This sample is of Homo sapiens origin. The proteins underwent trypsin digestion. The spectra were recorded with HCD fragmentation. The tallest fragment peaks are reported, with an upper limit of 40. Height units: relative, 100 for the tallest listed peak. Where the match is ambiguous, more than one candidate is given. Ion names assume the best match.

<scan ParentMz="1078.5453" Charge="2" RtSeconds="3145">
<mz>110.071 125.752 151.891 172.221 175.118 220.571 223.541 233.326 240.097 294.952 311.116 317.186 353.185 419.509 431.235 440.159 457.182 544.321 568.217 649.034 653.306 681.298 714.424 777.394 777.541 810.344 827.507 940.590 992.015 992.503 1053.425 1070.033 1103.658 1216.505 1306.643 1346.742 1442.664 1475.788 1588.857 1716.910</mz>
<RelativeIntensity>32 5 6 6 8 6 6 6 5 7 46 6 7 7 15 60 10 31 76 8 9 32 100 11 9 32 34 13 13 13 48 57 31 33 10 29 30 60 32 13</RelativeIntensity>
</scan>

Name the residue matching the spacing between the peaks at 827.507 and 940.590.
Subtraction gives 113.083, which matches the residue mass of leucine or isoleucine (L/I) (113.084).

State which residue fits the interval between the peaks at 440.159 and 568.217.
A gap of 128.058 fits glutamine (Q), residue mass 128.059.

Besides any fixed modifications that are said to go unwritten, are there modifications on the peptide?
Yes. What should be reported: acetylation on the N-terminus.

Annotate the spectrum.
y1 175.118
y3 431.235
y4 544.321
y6 714.424
y7 827.507
y8 940.590
y9 1103.658
y11 1346.742
y12 1475.788
y13 1588.857
y14 1716.910
y16²⁺ 992.015
b2 311.116
b3 440.159
b4 568.217
b5 681.298
b6 810.344
b8 1053.425
b11 1442.664
a5 653.306
p-NH3²⁺ 1070.033
immonium H 110.071

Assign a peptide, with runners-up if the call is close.
[+42.0106]-MHEQIENEYIIGLLQQR (confidence 99%)

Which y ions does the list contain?
y1, y3, y4, y6, y7, y8, y9, y11, y12, y13, y14 and y16.

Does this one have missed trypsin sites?
Missed cleavages: none.

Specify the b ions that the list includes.
b2, b3, b4, b5, b6, b8 and b11.